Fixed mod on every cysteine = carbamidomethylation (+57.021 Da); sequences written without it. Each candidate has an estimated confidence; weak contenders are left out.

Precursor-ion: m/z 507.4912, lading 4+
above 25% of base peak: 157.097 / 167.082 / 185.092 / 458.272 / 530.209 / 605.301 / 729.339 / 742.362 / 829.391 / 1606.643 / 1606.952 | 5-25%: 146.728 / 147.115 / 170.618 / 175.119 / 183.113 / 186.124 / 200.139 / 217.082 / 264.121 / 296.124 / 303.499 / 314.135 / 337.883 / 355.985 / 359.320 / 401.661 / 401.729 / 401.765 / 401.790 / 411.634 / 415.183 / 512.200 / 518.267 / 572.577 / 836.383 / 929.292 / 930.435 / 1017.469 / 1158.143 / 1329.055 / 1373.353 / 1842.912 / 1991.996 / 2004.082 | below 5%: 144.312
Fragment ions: y1 = 175.12; y4 = 518.27; y5 = 605.30; y6 = 742.36; y7 = 829.39; y8 = 930.44; y9 = 1017.47; b2 = 200.14; b7 = 729.34; b2-NH3 = 183.11; PSE-H2O internal = 296.12; PSE internal = 314.14; PSET internal = 415.18; PSETD internal = 530.21
Rank 1: AKPSETDPSPSTSHSTNQR
Confidence: very strong, 99%
Molecular formula: C81H131N27O34; Theoretical neutral mass: 2025.9352 Da; Error: +0.3 ppm; Matched intensity: 44%; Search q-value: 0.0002; Protein match: Putative scythe/bat3 (A0A3Q0KKY7); Taxon: Schistosoma mansoni

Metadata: Taxonomy: Schistosoma mansoni. Recorded for this sample: material: esophageal fragment; time: adult, 45 days after mouse infection. Digestion was done with trypsin.